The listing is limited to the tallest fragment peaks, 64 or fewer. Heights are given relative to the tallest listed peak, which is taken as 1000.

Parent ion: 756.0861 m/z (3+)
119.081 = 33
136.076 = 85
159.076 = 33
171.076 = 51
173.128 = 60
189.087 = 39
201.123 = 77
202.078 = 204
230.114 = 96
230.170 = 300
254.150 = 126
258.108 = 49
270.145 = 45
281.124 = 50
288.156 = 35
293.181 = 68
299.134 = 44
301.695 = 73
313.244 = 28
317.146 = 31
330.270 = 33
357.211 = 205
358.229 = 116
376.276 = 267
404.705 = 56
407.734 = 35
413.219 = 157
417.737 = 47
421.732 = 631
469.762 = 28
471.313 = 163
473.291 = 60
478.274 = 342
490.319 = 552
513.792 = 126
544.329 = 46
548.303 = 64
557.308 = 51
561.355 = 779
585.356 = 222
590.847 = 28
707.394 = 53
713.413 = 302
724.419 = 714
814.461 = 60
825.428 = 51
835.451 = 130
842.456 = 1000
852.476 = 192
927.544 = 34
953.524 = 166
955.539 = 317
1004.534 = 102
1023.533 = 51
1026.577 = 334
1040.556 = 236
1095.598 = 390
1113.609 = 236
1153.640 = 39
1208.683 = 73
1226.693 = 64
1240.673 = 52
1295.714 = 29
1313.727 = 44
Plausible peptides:
1) (+229.16)-QLNQELASLSTQYANK(+229.16) - 99%
PTMs: a TMT 6/10/11-plex tag on the N-terminus and a TMT 6/10/11-plex tag on K16 | Calculated monoisotopic mass: 2265.2371 Da | Mass error: -0.3 ppm | Explained intensity: 76% | Backbone bonds with an ion: 15 of 15 | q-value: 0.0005 | Order not shown by the fragments: none
Peak annotations: 136.076 imm(Y), 159.076 internal AS, 171.076 internal ST-18, 173.128 internal SL-28, 189.087 internal ST, 201.123 internal SL, 230.114 internal TQ, 230.170 whole tag, 258.108 internal QE, 270.145 internal SLS-18, 288.156 internal SLS, 299.134 internal STQ-18, 317.146 internal STQ, 358.229 b1, 376.276 y1, 471.313 b2, 473.291 y2-17, 490.319 y2, 544.329 y3-17, 561.355 y3, 585.356 b3, 707.394 y4-17, 713.413 b4, 724.419 y4, 814.461 a5, 825.428 b5-17, 835.451 y5-17, 842.456 b5, 852.476 y5, 927.544 a6, 953.524 y6, 955.539 b6, 1023.533 y7-17, 1026.577 b7, 1040.556 y7, 1095.598 b8-18, 1113.609 b8, 1153.640 y8, 1208.683 b9-18, 1226.693 b9, 1240.673 y9, 1295.714 b10-18, 1313.727 b10

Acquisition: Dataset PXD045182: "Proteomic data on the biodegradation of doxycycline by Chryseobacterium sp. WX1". Derived from Chryseobacterium sp. P567. Sample conditions: strain: WX1; material: cells; time: 24 h; medium: doxycycline degradation medium. Proteins were subjected to digestion with trypsin. Recorded with HCD fragmentation (instrument: Orbitrap Exploris 480).